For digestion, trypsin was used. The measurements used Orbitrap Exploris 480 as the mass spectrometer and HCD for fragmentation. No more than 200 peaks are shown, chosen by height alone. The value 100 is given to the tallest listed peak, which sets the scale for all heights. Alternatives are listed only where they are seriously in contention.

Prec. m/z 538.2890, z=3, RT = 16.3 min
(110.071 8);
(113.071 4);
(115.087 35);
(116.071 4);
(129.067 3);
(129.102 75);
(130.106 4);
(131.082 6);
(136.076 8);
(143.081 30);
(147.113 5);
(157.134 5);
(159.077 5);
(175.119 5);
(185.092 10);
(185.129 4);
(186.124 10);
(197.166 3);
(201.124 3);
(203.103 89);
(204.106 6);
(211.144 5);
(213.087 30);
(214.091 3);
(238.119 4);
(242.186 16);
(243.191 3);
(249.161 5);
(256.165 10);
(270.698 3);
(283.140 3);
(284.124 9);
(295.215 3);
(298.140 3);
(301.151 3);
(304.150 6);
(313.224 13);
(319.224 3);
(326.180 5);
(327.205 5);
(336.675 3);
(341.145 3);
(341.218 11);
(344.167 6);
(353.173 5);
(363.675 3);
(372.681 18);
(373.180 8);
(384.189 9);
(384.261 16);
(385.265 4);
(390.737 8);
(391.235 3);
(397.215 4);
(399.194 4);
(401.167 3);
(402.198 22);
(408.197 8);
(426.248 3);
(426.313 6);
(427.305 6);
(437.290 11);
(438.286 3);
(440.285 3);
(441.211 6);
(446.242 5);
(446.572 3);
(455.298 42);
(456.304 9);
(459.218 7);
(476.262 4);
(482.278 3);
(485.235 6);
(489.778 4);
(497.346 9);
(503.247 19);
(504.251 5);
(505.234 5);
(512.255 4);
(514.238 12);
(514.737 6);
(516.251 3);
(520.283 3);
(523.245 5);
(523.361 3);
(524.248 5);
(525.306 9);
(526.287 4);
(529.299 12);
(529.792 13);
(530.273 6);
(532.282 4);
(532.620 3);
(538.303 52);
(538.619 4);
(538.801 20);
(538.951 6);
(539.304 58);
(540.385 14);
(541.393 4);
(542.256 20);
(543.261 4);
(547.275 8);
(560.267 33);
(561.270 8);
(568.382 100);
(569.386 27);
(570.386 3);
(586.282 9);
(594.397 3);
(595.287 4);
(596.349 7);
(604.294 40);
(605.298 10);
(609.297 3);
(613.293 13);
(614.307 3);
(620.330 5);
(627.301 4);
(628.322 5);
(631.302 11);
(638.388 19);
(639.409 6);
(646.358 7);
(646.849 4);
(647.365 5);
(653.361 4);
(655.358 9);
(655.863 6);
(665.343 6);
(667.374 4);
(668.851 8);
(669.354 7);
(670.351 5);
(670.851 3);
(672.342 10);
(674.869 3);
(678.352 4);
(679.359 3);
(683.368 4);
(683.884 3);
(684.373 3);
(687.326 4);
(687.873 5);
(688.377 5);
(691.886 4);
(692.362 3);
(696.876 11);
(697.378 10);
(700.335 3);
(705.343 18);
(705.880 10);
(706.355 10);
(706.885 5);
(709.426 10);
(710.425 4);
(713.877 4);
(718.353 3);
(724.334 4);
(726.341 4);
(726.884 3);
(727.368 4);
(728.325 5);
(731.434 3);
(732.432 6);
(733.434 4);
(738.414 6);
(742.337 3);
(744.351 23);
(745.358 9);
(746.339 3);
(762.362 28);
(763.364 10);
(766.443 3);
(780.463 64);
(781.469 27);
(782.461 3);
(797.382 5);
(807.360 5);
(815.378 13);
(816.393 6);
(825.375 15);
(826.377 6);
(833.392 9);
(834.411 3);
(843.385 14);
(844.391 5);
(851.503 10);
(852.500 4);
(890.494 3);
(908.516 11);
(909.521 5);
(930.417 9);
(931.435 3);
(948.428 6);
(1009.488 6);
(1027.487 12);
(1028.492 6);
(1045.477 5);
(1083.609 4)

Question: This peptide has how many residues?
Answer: 17 residues.

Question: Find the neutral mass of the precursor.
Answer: 1611.845 Da [(m/z − 1.00728) × 3].

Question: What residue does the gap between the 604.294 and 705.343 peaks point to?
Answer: A difference of 101.049 is observed; it matches threonine (T), residue mass 101.048.

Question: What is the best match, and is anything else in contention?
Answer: AALKALPDAGTGKDTPS (confident, 99%)

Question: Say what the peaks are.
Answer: 115.087 (a2), 129.067 (int(AG)), 131.082 (int(GT-CO)), 143.081 (b2), 157.134 (int(AL-CO)), 159.077 (int(GT)), 185.092 (y2-H2O), 185.129 (int(AL)), 186.124 (int(GK)), 203.103 (y2), 204.106 (y2 M+1), 211.144 (int(LP)), 213.087 (int(PD)), 214.091 (int(PD) M+1), 242.186 (int(LK)), 243.191 (int(LK) M+1), 256.165 (b3), 284.124 (int(PDA)), 301.151 (int(GKD)), 304.150 (y3), 313.224 (int(ALK)), 341.145 (int(PDAG)), 344.167 (y7-H2O^2+), 353.173 (y7^2+), 372.681 (y8-H2O^2+), 373.180 (y8-H2O^2+ M+1), 384.261 (b4), 385.265 (b4 M+1), 390.737 (b8^2+), 391.235 (b8^2+ M+1), 401.167 (y4-H2O), 402.198 (int(TGKD)), 408.197 (y9-H2O^2+), 426.248 (b9^2+), 427.305 (a5), 437.290 (b5-H2O), 455.298 (b5), 456.304 (b5 M+1), 514.238 (y11-H2O^2+), 514.737 (y11-H2O^2+ M+1), 523.245 (y11^2+), 532.282 (p-H2O^3+), 532.620 (p-H2O^3+ M+1), 540.385 (a6), 541.393 (a6 M+1), 547.275 (y5), 568.382 (b6), 569.386 (b6 M+1), 570.386 (b6 M+2), 586.282 (y6-H2O), 604.294 (y6), 605.298 (y6 M+1), 646.358 (b14-H2O^2+), 646.849 (b14-NH3^2+), 655.358 (b14^2+), 655.863 (b14^2+ M+1), 687.326 (y7-H2O), 696.876 (b15-H2O^2+), 697.378 (b15-H2O^2+ M+1), 705.343 (y7), 705.880 (b15^2+), 726.884 (y15-H2O^2+), 744.351 (y8-H2O), 745.358 (y8-H2O M+1), 762.362 (y8), 763.364 (y8 M+1), 780.463 (b8), 781.469 (b8 M+1), 833.392 (y9), 851.503 (b9), 852.500 (b9 M+1), 908.516 (b10), 909.521 (b10 M+1), 930.417 (y10-H2O), 948.428 (y10), 1045.477 (y11)

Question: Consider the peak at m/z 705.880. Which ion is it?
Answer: It is b15^2+ at m/z 705.880: the first 15 residues (AALKALPDAGTGKDT), charge 2+.

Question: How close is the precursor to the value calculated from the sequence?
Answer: The computed m/z is 538.2895; the error is therefore -1.0 ppm.

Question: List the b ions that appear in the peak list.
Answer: b2, b3, b4, b5, b6, b8, b9, b10, b14 and b15.